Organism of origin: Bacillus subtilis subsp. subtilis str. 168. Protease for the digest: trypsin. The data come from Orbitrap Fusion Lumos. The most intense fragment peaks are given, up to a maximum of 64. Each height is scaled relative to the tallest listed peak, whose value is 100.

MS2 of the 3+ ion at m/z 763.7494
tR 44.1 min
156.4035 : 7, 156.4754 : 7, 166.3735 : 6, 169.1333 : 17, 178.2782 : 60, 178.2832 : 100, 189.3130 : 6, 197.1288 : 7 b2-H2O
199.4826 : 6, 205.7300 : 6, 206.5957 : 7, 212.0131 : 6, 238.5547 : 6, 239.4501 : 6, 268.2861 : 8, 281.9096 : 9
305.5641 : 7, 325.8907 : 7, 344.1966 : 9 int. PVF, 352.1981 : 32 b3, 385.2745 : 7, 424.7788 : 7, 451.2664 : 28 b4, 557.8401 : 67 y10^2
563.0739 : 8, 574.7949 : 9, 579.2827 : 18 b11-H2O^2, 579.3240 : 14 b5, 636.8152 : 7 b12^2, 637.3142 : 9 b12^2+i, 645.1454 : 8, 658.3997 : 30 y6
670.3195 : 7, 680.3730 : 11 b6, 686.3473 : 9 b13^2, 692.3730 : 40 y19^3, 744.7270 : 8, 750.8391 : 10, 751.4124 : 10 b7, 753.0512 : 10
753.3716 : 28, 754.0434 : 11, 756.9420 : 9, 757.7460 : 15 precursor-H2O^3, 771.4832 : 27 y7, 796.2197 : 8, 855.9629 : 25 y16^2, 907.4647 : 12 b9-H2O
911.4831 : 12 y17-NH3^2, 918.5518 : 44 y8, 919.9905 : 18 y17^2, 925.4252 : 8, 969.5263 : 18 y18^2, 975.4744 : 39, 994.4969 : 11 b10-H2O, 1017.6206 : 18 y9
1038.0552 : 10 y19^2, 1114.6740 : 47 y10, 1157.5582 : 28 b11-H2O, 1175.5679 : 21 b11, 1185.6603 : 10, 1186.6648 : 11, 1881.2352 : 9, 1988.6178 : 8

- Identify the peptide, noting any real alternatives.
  {"TLHVQTASSSYPVFIGQGIRK": "99%"}